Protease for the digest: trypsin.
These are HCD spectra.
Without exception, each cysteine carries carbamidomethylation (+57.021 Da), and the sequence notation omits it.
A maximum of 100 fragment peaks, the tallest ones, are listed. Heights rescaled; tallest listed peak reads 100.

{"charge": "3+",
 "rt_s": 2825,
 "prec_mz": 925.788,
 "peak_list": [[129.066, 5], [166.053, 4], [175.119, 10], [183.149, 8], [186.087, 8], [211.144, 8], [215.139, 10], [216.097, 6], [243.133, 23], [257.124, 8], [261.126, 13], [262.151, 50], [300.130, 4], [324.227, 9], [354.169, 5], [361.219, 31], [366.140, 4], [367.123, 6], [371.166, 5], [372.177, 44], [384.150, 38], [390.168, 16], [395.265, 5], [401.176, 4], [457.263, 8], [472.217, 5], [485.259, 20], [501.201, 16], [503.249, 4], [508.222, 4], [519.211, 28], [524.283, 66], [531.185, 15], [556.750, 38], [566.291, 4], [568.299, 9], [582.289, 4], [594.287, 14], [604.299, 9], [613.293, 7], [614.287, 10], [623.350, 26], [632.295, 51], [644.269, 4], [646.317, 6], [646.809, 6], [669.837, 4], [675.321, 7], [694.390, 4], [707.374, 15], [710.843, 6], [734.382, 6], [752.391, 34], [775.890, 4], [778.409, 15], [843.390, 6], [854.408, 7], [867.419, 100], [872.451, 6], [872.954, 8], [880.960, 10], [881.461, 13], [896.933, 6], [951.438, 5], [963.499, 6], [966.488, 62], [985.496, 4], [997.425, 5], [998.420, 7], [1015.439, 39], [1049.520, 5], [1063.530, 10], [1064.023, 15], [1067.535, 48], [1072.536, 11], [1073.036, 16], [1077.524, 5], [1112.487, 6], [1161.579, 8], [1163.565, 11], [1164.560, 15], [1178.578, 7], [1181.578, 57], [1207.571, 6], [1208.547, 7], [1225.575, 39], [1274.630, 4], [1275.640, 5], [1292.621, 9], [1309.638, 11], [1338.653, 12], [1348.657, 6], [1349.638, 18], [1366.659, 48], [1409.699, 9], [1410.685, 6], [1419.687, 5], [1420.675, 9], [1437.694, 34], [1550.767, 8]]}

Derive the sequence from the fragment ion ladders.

Precursor: m/z 925.788; charge: 3+; neutral mass: 2774.342 Da.

y series, C-terminal residue first, counted from water plus a proton (19.018):
y1 175.119: +156.101 = R
y2 262.151: +87.032 = S
y3 361.219: +99.068 = V
y4 524.283: +163.064 = Y
y5 623.350: +99.067 = V
y6 752.391: +129.041 = E
y7 867.419: +115.028 = D
y8 966.488: +99.069 = V
y9 1067.535: +101.047 = T
y10 1181.578: +114.043 = N
y11 1309.638: +128.060 = Q
y12 1366.659: +57.021 = G
y13 1437.694: +71.035 = A
y14 1550.767: +113.073 = L/I
Gap between the last y ion and the whole peptide (MH+): 1224.58 = a stretch of undetermined residues

The b-ion series, read from the N-terminus, with a start of 1.007 (one proton):
b2 243.133: +242.126 = possibly E + L/I, or K + N (order not shown)
b3 372.177: +129.044 = E
b4 485.259: +113.082 = L/I
b5 632.295: +147.036 = M(+15.99)
b7 843.390: +211.095 = possibly N + P (order not shown)
b9 1015.439: +172.049 = possibly D + G (order not shown)
b10 1112.487: +97.048 = P
b11 1225.575: +113.088 = L/I
b12 1338.653: +113.078 = L/I
b13 1409.699: +71.046 = A

Sequence with mass gaps: [gap 242.126]ELM(+15.99)[gap 211.095][gap 172.049]PLLAGQNTVDEVYVSR. Each L may be isoleucine.

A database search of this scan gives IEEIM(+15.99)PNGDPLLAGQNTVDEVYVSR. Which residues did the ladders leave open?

242.126: IE, 242.127 by calculation
211.095: PN, 211.096 by calculation
172.049: GD, 172.048 by calculation
The peptide's calculated mass is 2774.343 Da.

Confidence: 99%
Peak identities:
  867.42 y7
  524.28 y4
  966.49 y8
  1181.58 y10
  632.30 b5
  262.15 y2
  1067.54 y9
  1366.66 y12
  372.18 b3
  1015.44 b9
  1225.58 b11
  384.15 internal PNGD
  752.39 y6
  1437.69 y13
  361.22 y3
  519.21 internal EEIM(+15.99)
  623.35 y5
  243.13 b2
  485.26 b4
  1349.64 y12-NH3
  1073.04 y20²⁺ M+1
  390.17 internal EIM(+15.99)
  1164.56 y10-NH3
  1064.02 y20-NH3²⁺
  594.29 internal PNGDPL
  261.13 internal IM(+15.99)
  881.46 y16²⁺ M+1
  1338.65 b12
  1072.54 y20²⁺
  1163.57 y10-H2O
  1309.64 y11
  1063.53 y20-H2O²⁺
  614.29 b5-H2O
  215.14 a2
  175.12 y1
  880.96 y16²⁺
  1409.70 b13
  1420.68 y13-NH3
  568.30 b5-CH4SO
  324.23 internal PLL
  604.30 a5
  183.15 internal PL-CO
  211.14 internal PL
  1550.77 y14
  257.12 internal AGQ
  457.26 a4
  186.09 internal GQ
  872.95 y16-NH3²⁺ M+1
  1161.58 b11-CH4SO
  998.42 b9-NH3
  675.32 y12-NH3²⁺
  1208.55 b11-NH3
  710.84 y13-NH3²⁺
  1348.66 y12-H2O
  646.32 y11-H2O²⁺
  1207.57 b11-H2O
  872.45 y16-NH3²⁺
  216.10 internal NT
  734.38 y6-H2O
  1112.49 b10
  646.81 y11-NH3²⁺
  843.39 b7
  354.17 b3-H2O
  1049.52 y9-H2O
  395.27 internal PLLA
  997.43 b9-H2O
  129.07 internal AG
  1419.69 y13-H2O
  371.17 internal AGQN
  951.44 b9-CH4SO
  401.18 internal GQNT
  300.13 internal GQN
  775.89 y14²⁺
  582.29 y10-H2O²⁺